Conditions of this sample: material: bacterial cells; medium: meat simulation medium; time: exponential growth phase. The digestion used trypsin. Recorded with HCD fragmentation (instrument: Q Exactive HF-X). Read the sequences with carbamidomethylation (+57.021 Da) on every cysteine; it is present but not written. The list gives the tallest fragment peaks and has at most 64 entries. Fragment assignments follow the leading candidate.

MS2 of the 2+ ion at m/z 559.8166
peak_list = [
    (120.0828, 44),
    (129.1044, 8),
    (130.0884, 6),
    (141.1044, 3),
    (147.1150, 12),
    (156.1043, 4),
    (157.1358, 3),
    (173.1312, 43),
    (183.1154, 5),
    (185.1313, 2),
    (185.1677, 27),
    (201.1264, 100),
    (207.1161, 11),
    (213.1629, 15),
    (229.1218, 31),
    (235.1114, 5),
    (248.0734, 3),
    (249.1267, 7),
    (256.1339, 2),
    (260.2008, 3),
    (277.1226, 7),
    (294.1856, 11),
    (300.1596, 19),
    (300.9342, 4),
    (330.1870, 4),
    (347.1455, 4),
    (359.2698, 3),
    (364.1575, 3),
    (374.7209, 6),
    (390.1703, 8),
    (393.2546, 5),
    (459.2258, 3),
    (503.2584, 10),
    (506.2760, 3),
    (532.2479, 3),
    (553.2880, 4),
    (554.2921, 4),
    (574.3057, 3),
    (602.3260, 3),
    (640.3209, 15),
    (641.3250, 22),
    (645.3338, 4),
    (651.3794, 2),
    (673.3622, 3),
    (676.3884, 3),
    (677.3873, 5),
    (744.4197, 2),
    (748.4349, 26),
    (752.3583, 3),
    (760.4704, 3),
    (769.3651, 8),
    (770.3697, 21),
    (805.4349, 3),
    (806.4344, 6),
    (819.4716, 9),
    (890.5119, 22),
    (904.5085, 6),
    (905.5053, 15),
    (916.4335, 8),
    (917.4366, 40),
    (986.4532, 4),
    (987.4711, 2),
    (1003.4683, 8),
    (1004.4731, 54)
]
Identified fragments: 201.1264 is a2, 229.1218 is b2, 748.4349 is y6, 890.5119 is y8, 300.1596 is b3, 147.1150 is y1, 503.2584 is internal PYEL, 819.4716 is y7, 129.1044 is y1-18, 390.1703 is internal PYE, 374.7209 is y6(2+), 130.0884 is y1-17, 602.3260 is internal PYELV, 359.2698 is y3, 651.3794 is y5
Best match: DIAAPYELVK
Certainty: confident, 99%
Modified residues: none | Formula: C52H83N11O16 | Theoretical neutral mass: 1117.6019 Da | Mass error: +14.9 ppm | Bond coverage: 6 of 9 | From protein: Pyridoxal 5'-phosphate synthase subunit PdxS (pdxS, A0A1D2KR74) | Protein positions: 189-198 | Organism: Brochothrix thermosphacta | Observed mass: 1117.619 Da